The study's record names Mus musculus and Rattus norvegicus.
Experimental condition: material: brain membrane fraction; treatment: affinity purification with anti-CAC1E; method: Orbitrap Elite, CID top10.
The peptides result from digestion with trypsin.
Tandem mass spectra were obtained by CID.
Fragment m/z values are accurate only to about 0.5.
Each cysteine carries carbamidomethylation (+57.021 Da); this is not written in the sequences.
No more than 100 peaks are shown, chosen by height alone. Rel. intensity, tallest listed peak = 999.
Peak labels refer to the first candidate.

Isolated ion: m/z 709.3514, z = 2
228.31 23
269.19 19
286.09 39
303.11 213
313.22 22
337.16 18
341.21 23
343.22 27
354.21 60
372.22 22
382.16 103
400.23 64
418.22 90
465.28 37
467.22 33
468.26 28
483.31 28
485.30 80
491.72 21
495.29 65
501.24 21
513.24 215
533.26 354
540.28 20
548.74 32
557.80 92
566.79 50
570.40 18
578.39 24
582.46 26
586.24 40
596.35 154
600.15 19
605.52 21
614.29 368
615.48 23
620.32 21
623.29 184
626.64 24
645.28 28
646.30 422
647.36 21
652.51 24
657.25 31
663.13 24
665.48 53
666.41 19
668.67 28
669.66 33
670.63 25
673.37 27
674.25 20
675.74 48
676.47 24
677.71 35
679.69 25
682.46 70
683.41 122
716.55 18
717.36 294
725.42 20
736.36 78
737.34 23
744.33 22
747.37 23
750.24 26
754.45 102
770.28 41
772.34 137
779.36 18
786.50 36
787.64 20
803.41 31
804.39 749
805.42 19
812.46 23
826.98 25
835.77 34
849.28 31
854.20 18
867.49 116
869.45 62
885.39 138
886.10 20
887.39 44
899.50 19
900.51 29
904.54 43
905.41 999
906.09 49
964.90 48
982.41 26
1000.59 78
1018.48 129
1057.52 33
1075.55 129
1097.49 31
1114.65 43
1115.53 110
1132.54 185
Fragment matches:
- y2 +QR, 303.11
- y3 +N(deam), 418.22
- y4 +D, 533.26
- y5 +L, 646.30
- y6 +A, 717.36
- y7 +S, 804.39
- y8 +T, 905.41
- y9 +L, 1018.48
- y10 +G, 1075.55
- y11 +G, 1132.54
- y12++ +I, 623.29
- b4, 343.22
- b6 +GL, 513.24
- b7 +T, 614.29
- b9 +SA, 772.34
- b10 +L, 885.39
- b12 +DN(deam), 1115.53
- y8-H2O, 887.39
- y10-H2O, 1057.52
- y11-H2O++, 557.80
- b5-H2O, 382.16
- b6-H2O, 495.29
- b7-H2O, 596.35
- b8-H2O, 683.41
- b9-H2O, 754.45
- b10-H2O, 867.49
- b11-H2O, 982.41
- b12-H2O, 1097.49
- a5, 372.22
- a6, 485.30
- a8, 673.37
- a9, 744.33
- b7 M+1, 615.48
- y5 M+1, 647.36
- y7 M+1, 805.42
Match: GDIGGLTSALDN(deam)QR, highly likely or GDIGGLTSALDNQ(deam)R, less likely
Same sequence; the site is what is uncertain.
Chemical formula: C57H96N18O24; Calculated monoisotopic mass: 1416.6845 Da; Error: +2.7 ppm; Intensity explained: 74%; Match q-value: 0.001; Protein: Voltage-dependent R-type calcium channel subunit alpha-1E (Cacna1e, Q61290); Residues: 859-872; Neutral mass: 1416.688 Da; Order taken from the database: G1-D2, Q13-R14